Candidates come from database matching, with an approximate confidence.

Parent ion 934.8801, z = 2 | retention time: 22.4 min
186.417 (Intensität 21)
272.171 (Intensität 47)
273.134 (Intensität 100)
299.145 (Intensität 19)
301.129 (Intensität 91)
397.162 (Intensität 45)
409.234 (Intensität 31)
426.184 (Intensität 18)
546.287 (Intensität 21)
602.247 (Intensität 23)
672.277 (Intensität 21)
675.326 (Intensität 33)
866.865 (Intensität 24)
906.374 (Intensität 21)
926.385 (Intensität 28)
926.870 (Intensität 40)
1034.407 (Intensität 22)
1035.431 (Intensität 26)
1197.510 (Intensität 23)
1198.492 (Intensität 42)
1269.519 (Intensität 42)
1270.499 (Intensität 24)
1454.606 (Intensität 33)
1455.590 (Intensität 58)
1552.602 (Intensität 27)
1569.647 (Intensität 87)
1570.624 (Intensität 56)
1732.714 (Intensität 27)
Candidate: HYNGEAYEDDEHHPR (99%)
PTMs: none
Elemental formula: C79H105N25O29
Calculated mass: 1867.7510 Da
Explained intensity: 45%
Bond coverage: 7 of 14
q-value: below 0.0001
Taxon: Homo sapiens
Precursor neutral mass: 1867.746 Da
Order not shown by the fragments: H1-Y2, G4-A6, Y7-D10, P14-R15
Fragment matches: y2 +PR (272.171); y3 +H (409.234); y4 +H (546.287); y5 +E (675.326); y9 (1197.510); y12 +GEA (1454.606); b2 +HY (301.129); b6 (672.277); b3-H2O (397.162); a2 (273.134); prec-NH3 2+ (926.385)

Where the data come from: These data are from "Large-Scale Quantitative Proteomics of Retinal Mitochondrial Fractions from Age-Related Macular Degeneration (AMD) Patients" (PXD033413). Sample organism: Homo sapiens. Sample conditions: material: retinal pigment epithelium, organelle-enriched fraction; clinical group: no AMD (Minnesota Grading System stage 1). Proteins were cut into peptides with trypsin. Spectra from Orbitrap Fusion Lumos.